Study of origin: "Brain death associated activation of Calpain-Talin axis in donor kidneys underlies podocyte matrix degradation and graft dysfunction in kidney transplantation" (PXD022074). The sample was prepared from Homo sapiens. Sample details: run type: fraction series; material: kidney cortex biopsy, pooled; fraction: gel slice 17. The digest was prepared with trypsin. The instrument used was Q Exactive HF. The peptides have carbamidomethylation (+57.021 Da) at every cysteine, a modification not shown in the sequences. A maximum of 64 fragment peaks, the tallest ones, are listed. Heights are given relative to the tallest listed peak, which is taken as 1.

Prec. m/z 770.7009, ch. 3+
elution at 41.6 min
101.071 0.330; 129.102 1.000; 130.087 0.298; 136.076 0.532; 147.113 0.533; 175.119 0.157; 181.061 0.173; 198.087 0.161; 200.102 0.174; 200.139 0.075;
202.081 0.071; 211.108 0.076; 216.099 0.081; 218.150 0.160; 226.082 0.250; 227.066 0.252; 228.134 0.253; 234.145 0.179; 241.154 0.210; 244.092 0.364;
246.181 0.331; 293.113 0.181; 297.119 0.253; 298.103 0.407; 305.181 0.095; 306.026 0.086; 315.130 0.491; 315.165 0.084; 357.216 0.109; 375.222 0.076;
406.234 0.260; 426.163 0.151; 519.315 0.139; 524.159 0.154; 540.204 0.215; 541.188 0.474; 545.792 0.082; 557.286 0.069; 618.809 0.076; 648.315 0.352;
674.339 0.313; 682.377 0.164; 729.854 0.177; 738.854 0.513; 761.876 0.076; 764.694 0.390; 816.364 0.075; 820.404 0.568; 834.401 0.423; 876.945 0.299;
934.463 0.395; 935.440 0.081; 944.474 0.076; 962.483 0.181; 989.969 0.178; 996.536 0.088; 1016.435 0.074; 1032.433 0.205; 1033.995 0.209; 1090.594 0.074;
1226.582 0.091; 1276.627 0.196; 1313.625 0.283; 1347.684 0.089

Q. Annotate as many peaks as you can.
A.
147.113,y1
246.181,y2
375.222,y3
648.315,y6
834.401,y7
962.483,y8
1090.594,y9
545.792,y9^2
1347.684,y12
674.339,y12^2
820.404,y14^2
876.945,y15^2
934.463,y16^2
1033.995,y18^2
244.092,b2
315.130,b3
738.854,b13^2
129.102,y1-H2O
130.087,y1-NH3
357.216,y3-H2O
944.474,y8-H2O
989.969,y17-NH3^2
226.082,b2-H2O
227.066,b2-NH3
297.119,b3-H2O
298.103,b3-NH3
426.163,b4-NH3
540.204,b5-H2O
541.188,b5-NH3
816.364,b7-H2O
1016.435,b9-H2O
729.854,b13-H2O^2
101.071,a1
216.099,a2
764.694,parent-H2O^3
200.102,internal AQ
293.113,internal YE
315.165,internal GEK
136.076,immonium Y

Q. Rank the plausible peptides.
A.
1. QDAQDLYEAGEKKWGTDEVK (99%)

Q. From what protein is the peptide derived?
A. Annexin A4 (ANXA4, P09525), residues 173 to 192.

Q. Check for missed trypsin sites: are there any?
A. Yes, 2; the enzyme did not cut after K12 and K13.

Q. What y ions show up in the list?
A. y1, y2, y3, y6, y7, y8, y9, y12, y14, y15, y16 and y18.

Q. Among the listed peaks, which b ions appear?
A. b2, b3 and b13.